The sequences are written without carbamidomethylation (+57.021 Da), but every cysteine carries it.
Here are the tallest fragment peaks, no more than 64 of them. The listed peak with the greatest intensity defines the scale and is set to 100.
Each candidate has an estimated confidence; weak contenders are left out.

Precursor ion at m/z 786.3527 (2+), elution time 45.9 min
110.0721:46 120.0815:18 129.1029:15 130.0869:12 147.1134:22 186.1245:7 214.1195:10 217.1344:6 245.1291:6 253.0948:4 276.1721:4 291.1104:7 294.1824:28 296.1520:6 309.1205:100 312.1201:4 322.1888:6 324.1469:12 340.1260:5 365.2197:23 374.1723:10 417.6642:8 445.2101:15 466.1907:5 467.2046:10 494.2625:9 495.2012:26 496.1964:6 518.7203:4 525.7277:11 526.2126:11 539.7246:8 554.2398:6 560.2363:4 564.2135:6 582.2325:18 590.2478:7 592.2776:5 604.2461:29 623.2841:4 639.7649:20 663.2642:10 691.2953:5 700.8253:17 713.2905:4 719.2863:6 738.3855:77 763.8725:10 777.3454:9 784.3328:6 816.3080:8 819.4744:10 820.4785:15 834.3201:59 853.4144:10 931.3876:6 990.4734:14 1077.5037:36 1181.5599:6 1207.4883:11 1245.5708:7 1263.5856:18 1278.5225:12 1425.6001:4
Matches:
* [Acetyl]-EHWSHDPFEAFK (confidence 99%)
Mods: acetylation on the N-terminus
Elemental formula: C74H94N18O21
Precursor mass error: +4.3 ppm
Matched intensity: 85%
Bond coverage: 11 of 11
Measured neutral mass: 1570.691 Da
Residues the ladder does not order: none
Fragment annotation:
110.0721 46 imm. H
120.0815 18 imm. F
129.1029 15 y1-18
130.0869 12 y1-17
147.1134 22 y1
186.1245 7 unassigned
214.1195 10 unassigned
217.1344 6 int. PF-28
245.1291 6 int. PF
253.0948 4 int. HD
276.1721 4 y2-18
291.1104 7 b2-18
294.1824 28 y2
296.1520 6 int. HW-28
309.1205 100 b2
312.1201 4 unassigned
322.1888 6 unassigned
324.1469 12 int. HW
340.1260 5 int. SHD
365.2197 23 y3
374.1723 10 int. PFE
417.6642 8 b6^2
445.2101 15 int. PFEA
466.1907 5 b7^2
467.2046 10 a3
494.2625 9 y4
495.2012 26 b3
496.1964 6 unassigned
518.7203 4 unassigned
525.7277 11 unassigned
526.2126 11 unassigned
539.7246 8 b8^2
554.2398 6 a4
560.2363 4 unassigned
564.2135 6 unassigned
582.2325 18 b4
590.2478 7 unassigned
592.2776 5 int. PFEAF
604.2461 29 b9^2
623.2841 4 y10-18^2
639.7649 20 b10^2
663.2642 10 unassigned
691.2953 5 a5
700.8253 17 y11^2
713.2905 4 unassigned
719.2863 6 b5
738.3855 77 y6
763.8725 10 unassigned
777.3454 9 parent-18^2
784.3328 6 unassigned
816.3080 8 b6-18
819.4744 10 unassigned
820.4785 15 unassigned
834.3201 59 b6
853.4144 10 y7
931.3876 6 unassigned
990.4734 14 y8
1077.5037 36 y9
1181.5599 6 unassigned
1207.4883 11 b9
1245.5708 7 y10-18
1263.5856 18 y10
1278.5225 12 b10
1425.6001 4 b11

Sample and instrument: Material from Homo sapiens was analysed. Proteins were digested with trypsin. Dissociation method: HCD.